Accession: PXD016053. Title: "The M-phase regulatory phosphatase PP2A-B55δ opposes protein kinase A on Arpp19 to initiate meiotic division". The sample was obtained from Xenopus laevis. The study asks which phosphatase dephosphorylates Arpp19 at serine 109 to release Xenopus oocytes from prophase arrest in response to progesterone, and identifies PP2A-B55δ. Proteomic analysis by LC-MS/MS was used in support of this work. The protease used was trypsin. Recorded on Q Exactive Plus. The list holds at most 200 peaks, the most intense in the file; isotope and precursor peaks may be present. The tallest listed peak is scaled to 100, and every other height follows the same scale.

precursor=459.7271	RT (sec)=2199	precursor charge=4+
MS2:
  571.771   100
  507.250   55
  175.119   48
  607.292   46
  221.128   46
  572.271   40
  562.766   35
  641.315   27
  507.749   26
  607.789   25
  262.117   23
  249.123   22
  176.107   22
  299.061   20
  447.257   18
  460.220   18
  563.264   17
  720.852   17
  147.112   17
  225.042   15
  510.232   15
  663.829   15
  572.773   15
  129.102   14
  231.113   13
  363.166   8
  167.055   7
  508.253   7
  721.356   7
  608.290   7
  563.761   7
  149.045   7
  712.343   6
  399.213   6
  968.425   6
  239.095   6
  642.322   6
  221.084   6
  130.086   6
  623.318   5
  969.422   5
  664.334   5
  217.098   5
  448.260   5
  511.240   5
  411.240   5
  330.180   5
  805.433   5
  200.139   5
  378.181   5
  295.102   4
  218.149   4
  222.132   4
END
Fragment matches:
mz,ion
175.119,y1 +R
641.315,y5
399.213,y6²⁺ +R
507.250,y8²⁺ +SE
571.771,y9²⁺ +E
607.292,y10²⁺ +A
663.829,y11²⁺ +L
720.852,y12²⁺ +N
249.123,b2 +FT
510.232,b4 +FN
623.318,b5 +L
562.766,y9-H2O²⁺
712.343,y12-NH3²⁺
231.113,b2-H2O
378.181,b3-H2O
221.128,a2
262.117,int(FN)
363.166,int(TFN)
222.132,a2 iso1
507.749,y8²⁺ iso1
508.253,y8²⁺ iso2
511.240,b4 iso1
563.264,y9-H2O²⁺ iso1
563.761,y9-H2O²⁺ iso2
572.271,y9²⁺ iso1
572.773,y9²⁺ iso2
607.789,y10²⁺ iso1
608.290,y10²⁺ iso2
642.322,y5 iso1
664.334,y11²⁺ iso1
721.356,y12²⁺ iso1
Interpretation: FTFNLAESERPTMHR (prob. 99%)
Molecular formula: C80H122N24O24S
Matched intensity: 76%
Bonds covered: 9 of 14
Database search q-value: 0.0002
Residues whose order the peaks leave open: F1-T2, S8-E9, P11-H14